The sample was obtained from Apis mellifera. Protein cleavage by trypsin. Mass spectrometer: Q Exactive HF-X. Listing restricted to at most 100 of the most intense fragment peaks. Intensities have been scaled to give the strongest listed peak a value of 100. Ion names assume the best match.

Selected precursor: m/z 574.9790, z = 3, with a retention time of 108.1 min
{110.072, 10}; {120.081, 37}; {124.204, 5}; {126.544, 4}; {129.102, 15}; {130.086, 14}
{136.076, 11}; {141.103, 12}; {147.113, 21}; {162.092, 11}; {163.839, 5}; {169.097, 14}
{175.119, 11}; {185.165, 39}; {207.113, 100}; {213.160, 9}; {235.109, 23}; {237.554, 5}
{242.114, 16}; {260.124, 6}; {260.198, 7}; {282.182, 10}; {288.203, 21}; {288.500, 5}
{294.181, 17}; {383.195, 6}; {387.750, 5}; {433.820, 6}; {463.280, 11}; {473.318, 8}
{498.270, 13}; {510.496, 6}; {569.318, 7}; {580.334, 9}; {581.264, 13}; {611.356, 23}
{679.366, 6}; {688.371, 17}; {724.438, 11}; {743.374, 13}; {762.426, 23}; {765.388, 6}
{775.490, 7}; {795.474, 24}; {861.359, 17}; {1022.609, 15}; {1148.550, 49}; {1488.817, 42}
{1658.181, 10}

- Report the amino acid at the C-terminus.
  Lysine, symbol K.

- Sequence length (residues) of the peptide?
  Number of residues: 15.

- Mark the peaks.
  imm. H = 110.07; imm. F = 120.08; y1-H2O = 129.10; y1-NH3 = 130.09; y1 = 147.11; a2 = 207.11; b2 = 235.11; y2 = 294.18; y4 = 498.27; y10(2+) = 580.33; y5 = 611.36; y12-H2O(2+) = 679.37; y12(2+) = 688.37; y6 = 724.44; y7 = 795.47; y9 = 1022.61; y13 = 1488.82

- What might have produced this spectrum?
  1. SFIESHNIAIIGFFK - 99%

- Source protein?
  Protein disulfide-isomerase (LOC551435, A0A7M7SQD3), residues 146 to 160.